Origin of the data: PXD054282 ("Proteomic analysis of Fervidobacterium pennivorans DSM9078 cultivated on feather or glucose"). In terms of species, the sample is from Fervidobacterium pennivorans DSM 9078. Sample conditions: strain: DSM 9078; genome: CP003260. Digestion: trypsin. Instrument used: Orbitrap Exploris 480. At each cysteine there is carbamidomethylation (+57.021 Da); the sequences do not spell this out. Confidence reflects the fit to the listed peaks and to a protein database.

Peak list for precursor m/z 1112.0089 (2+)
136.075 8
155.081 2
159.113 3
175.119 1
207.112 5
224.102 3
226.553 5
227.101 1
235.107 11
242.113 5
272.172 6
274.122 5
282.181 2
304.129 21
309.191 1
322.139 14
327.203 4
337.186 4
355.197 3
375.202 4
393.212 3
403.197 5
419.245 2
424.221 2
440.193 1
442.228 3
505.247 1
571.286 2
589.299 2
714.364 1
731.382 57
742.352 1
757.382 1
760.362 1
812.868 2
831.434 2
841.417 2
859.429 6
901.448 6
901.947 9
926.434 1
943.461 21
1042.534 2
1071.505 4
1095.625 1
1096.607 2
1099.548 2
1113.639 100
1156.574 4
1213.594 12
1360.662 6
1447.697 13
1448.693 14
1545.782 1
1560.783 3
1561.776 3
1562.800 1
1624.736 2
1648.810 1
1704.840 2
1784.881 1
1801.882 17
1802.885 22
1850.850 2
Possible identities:
1. ICVPEPDINEACYAMAIEK, tentative, 60%
Ion assignments:
136.075,Imm-Y
274.122,b2
812.868,y14^2
1624.736,y14
1850.850,y16
Probably co-isolated: YASVPGSISFGGGVPDPNTFPR, 2+, precursor 1111.55. Ions: y1 175.119, b2 235.107, y2 272.172, b3 322.139, y6 731.382, y8 943.461, y9 1042.534, y10 1099.548, y11 1156.574, y12 1213.594, y13 1360.662, y14 1447.697, y15 1560.783, y17 1704.840, y18 1801.882